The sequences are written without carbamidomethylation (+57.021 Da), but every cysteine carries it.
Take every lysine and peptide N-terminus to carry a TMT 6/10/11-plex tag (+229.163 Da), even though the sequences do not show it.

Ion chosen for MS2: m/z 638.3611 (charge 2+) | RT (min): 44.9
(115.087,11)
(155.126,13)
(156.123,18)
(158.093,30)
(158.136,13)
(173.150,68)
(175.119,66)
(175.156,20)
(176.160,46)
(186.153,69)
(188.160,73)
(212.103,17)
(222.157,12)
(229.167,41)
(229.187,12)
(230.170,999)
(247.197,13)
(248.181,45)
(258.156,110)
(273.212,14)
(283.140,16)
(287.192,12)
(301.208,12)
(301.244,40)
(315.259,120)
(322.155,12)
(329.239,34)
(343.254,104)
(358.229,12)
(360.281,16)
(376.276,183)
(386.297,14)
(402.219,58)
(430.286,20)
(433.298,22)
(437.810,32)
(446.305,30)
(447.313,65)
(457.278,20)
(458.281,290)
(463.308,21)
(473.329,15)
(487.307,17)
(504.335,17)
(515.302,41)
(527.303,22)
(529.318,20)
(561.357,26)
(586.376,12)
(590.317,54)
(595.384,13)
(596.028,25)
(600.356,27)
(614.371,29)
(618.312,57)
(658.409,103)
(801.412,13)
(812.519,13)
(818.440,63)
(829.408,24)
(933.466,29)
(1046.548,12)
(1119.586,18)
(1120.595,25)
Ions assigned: 376.28 y1; 447.31 y2; 561.36 y3; 658.41 y4; 818.44 y5; 933.47 y6; 343.25 b1; 458.28 b2; 618.31 b3; 829.41 b5; 801.41 y5-NH3; 315.26 a1; 430.29 a2; 590.32 a3; 283.14 internal-PNA; 230.17 whole tag
Top hit: IDCPNAK [near certain]
PTMs: only the fixed ones
Molecular formula: C49[13C]8H96N12[15N]2O16S
Calculated monoisotopic mass: 1274.7059 Da
Matched intensity: 62%
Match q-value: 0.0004
Stretches of unproven order: none

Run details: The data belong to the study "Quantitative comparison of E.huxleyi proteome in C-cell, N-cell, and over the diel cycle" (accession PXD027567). The origin of the sample is Emiliania huxleyi. The protease used was trypsin. Acquisition details: instrument Q Exactive HF, fragmentation HCD.